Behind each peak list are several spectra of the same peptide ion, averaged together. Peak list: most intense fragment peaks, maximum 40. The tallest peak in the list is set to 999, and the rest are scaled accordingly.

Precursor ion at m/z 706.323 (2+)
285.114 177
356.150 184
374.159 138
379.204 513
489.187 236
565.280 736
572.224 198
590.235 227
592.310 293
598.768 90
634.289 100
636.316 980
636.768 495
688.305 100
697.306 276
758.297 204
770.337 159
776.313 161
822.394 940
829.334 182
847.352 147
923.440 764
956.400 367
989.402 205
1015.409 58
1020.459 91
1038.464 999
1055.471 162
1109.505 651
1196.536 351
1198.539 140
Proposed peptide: SGASADTWAWGFR - very strong
Modifications: none; Calculated mass: 1410.6317 Da; Share of listed intensity explained: 81%
Fragment matches: 1038.46 (y8); 636.32 (y5); 822.39 (y6); 923.44 (y7); 565.28 (y4); 1109.51 (y9); 379.20 (y3); 1196.54 (y10); 697.31 (precursor-H2O++); 489.19 (b6); 590.24 (b7); 758.30 (b8-H2O); 572.22 (b7-H2O); 356.15 (b5-H2O); 829.33 (b9-H2O); 285.11 (b4-H2O); 776.31 (b8); 847.35 (b9); 374.16 (b5); 634.29 (y11++); 1020.46 (y8-H2O); 598.77 (y10++); 1015.41 (b10-H2O)

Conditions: Taxon: Zea mays. How were the ions fragmented? By CID.